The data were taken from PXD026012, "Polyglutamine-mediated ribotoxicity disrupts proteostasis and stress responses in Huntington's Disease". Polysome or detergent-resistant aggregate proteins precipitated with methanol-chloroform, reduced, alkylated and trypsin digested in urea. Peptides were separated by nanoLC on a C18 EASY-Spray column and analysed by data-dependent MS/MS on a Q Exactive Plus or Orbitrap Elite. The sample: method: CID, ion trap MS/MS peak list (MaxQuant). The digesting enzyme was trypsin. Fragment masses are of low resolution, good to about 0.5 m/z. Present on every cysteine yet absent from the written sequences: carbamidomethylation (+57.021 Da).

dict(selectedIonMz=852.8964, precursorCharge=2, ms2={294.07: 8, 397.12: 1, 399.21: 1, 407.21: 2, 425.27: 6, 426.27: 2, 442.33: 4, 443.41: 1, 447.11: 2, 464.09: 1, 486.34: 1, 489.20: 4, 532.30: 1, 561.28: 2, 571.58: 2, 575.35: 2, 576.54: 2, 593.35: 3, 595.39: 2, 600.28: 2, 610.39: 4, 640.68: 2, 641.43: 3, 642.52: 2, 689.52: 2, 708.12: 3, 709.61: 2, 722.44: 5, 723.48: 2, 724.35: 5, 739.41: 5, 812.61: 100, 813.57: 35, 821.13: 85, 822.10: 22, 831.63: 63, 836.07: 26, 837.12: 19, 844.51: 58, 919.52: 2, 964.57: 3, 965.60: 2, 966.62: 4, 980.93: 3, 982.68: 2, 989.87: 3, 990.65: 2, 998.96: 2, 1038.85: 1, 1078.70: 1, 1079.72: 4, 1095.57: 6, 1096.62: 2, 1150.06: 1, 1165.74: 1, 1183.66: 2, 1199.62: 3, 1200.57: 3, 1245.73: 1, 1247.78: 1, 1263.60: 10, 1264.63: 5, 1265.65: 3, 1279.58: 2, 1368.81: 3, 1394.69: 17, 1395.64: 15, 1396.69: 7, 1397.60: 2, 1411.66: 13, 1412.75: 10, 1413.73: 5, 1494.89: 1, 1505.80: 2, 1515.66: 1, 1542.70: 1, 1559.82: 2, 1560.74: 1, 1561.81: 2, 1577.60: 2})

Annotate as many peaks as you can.
y2: 294.07
b3-NH3: 425.27
b3-NH3 isotope: 426.27
b3: 442.33
b3 isotope: 443.41
b6-NH3: 722.44
b6-NH3 isotope: 723.48
y6: 724.35
b6: 739.41
b8-NH3: 964.57
b8-NH3 isotope: 965.60
y11: 1263.60
y11 isotope: 1264.63
b12-NH3: 1394.69
b12-NH3 isotope: 1395.64
b12: 1411.66
b12 isotope: 1412.75

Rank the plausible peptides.
(carb)-RIEPAEELNSNDM(ox)K (fairly confident, 85%) / other (doubtful, 15%)

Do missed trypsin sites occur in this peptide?
Yes, 1: after R1.

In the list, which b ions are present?
b3, b6 and b12.

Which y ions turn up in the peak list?
y2, y6 and y11.